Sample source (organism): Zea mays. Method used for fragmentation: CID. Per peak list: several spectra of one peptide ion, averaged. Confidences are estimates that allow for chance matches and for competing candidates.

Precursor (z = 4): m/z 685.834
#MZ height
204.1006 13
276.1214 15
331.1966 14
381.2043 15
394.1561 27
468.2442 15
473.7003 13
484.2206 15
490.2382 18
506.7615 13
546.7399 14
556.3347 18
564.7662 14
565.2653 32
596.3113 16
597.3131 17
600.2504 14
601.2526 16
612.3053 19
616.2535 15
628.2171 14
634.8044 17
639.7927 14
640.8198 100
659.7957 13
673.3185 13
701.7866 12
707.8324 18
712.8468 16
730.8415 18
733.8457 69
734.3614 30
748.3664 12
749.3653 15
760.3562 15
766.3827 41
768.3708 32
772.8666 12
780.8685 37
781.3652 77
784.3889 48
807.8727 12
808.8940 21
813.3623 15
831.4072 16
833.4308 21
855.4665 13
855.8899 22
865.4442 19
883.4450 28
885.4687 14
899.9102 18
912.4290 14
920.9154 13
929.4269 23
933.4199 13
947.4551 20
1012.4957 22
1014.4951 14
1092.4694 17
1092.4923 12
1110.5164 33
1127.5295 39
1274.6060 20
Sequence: PIHTFSTVEDFWGLYNN[Deamidated]IHHPSK
Match confidence: 80%
Next best: PIHTFSTVEDFWGLYN[Deamidated]NIHHPSK - 15%
Localization is not certain.
Ions assigned, taking the likeliest candidate: {"331.1966": "y3", "468.2442": "y4", "833.4308": "y7", "947.4551": "y8", "1110.5164": "y9", "612.3053": "y10++", "640.8198": "y11++", "733.8457": "y12++", "929.4269": "y15++", "596.3113": "b5", "784.3889": "b7", "883.4450": "b8", "1012.4957": "b9", "506.7615": "b9++", "1127.5295": "b10", "1274.6060": "b11", "730.8415": "b12++", "1092.4923": "y9-H2O", "546.7399": "y9-H2O++", "855.8899": "y14-H2O++", "920.9154": "y15-NH3++", "766.3827": "b7-H2O", "865.4442": "b8-H2O", "855.4665": "a8"}